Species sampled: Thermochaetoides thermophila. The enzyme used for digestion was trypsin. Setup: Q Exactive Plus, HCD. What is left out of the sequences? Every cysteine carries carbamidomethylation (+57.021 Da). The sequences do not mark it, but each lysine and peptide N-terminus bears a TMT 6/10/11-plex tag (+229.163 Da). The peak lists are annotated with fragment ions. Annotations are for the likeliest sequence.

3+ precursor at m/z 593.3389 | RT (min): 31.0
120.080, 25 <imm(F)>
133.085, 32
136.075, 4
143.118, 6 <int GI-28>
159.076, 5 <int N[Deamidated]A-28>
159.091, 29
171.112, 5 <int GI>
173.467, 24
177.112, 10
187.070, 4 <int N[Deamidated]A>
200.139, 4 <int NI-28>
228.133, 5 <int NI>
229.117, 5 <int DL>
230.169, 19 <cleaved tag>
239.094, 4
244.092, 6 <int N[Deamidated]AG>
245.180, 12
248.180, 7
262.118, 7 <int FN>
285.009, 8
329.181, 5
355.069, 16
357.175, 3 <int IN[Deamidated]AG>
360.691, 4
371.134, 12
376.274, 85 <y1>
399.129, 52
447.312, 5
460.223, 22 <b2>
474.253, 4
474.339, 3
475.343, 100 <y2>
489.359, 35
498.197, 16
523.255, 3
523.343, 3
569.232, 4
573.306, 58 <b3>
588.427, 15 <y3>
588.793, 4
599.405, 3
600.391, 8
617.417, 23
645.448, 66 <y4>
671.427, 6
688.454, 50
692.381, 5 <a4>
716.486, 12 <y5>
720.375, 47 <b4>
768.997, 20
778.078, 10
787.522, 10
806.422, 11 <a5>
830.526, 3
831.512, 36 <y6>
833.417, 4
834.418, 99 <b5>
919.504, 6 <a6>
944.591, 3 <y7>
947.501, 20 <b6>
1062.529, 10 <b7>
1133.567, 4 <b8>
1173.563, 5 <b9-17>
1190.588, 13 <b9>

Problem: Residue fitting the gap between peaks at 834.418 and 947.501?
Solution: Here the gap is 113.083, a match for leucine or isoleucine (L/I) with its residue mass of 113.084.

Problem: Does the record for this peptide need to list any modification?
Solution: Yes - deamidation on N7.

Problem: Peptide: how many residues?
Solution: 12 residues.

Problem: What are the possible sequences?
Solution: DDLFNIN[Deamidated]AGIVK
ID confidence: 99%

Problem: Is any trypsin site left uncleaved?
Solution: No missed cleavages.

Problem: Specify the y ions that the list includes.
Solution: y1, y2, y3, y4, y5, y6 and y7.

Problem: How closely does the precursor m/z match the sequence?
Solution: m/z (calc) = 593.3415; error = -4.4 ppm.